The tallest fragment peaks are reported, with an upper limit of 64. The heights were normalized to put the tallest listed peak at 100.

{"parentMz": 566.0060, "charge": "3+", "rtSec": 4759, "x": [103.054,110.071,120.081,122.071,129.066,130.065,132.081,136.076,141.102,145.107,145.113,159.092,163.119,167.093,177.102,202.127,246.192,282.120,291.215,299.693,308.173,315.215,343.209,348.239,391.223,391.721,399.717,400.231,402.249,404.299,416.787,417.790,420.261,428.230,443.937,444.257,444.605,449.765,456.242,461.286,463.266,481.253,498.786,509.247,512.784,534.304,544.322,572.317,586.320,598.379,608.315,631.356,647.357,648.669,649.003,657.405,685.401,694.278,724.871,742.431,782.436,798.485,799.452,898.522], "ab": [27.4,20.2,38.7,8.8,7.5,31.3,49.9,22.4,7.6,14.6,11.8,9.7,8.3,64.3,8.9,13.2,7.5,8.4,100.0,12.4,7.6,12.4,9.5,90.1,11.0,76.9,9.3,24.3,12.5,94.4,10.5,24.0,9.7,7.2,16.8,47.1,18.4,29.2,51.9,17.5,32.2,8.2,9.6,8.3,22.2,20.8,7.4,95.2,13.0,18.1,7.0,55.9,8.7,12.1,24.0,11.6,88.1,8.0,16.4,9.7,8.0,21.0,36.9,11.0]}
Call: [iTRAQ4plex]-GLEQLLVGGSH[Carbamidomethyl]LK[iTRAQ4plex], good
Mods: an iTRAQ 4-plex tag on the N-terminus, carbamidomethylation on H11 and an iTRAQ 4-plex tag on K13 | Calculated mass: 1694.9923 Da | Precursor error: +2.3 ppm | Bond coverage: 11 of 12 | Source protein: Collagen alpha-1(VI) chain (COL6A1, P12109) | Protein's organism: Homo sapiens | Measured neutral mass: 1694.996 Da
Peak labels: y1 at 291.22; y2 at 404.30; y3 at 598.38; y3 2+ at 299.69; y4 2+ at 343.21; y5 at 742.43; y6 at 799.45; y6 2+ at 400.23; y7 at 898.52; y7 2+ at 449.77; b2 at 315.22; b3 at 444.26; b4 at 572.32; b5 at 685.40; b6 at 798.49; y6-H2O 2+ at 391.22; y6-NH3 2+ at 391.72; a4 at 544.32; a5 at 657.41; internal SH[Carbamidomethyl] at 282.12; internal H[Carbamidomethyl]L at 308.17; imm(H) at 110.07; intact tag at 145.11

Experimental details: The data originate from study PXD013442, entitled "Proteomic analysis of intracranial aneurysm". The sample was prepared from Homo sapiens. Experimental condition: material: brain vessel tissue; groups in itraq mix: control and three intracranial aneurysm subgroups (pooled). The proteins underwent trypsin digestion. The mass spectrometer used was LTQ Orbitrap, with HCD as the fragmentation method.